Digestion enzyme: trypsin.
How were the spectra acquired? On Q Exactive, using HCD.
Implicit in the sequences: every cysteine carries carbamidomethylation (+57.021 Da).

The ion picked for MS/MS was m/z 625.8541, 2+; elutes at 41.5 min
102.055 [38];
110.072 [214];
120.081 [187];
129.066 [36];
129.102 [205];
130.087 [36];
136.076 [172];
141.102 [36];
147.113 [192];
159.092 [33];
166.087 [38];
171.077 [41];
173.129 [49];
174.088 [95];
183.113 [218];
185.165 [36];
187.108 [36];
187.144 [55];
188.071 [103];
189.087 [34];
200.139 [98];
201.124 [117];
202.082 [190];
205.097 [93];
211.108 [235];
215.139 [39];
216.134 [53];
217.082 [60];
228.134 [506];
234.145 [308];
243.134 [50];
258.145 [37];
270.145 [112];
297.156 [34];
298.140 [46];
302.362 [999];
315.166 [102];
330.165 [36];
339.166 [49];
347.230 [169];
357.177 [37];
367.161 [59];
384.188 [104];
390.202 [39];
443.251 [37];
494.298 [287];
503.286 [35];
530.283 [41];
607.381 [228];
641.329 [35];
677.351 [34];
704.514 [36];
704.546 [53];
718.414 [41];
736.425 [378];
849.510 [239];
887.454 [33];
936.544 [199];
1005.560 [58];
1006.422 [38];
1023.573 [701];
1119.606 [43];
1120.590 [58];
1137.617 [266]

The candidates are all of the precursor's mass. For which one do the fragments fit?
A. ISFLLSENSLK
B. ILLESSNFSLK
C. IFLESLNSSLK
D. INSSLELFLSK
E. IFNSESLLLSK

Final answer: D, INSSLELFLSK. The counts of b and y ions that match are 5 for A, 4 for B, 4 for C, 12 for D and 4 for E.

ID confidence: firm
Assignments: 147.113 [y1], 234.145 [y2], 347.230 [y3], 494.298 [y4], 607.381 [y5], 736.425 [y6], 849.510 [y7], 936.544 [y8], 1023.573 [y9], 1137.617 [y10], 228.134 [b2], 315.166 [b3], 129.102 [y1-18], 130.087 [y1-17], 216.134 [y2-18], 718.414 [y6-18], 1005.560 [y9-18], 503.286 [y9-18^2+], 1119.606 [y10-18], 1120.590 [y10-17], 211.108 [b2-17], 297.156 [b3-18], 298.140 [b3-17], 384.188 [b4-18], 887.454 [b8-17], 200.139 [a2], 173.129 [internal-SL-28], 174.088 [internal-NS-28], 183.113 [internal-SL-18], 201.124 [internal-SL], 202.082 [internal-NS], 215.139 [internal-LE-28], 243.134 [internal-LE], 330.165 [internal-SLE], 390.202 [internal-ELF], 443.251 [internal-SLEL], 102.055 [E immonium], 120.081 [F immonium]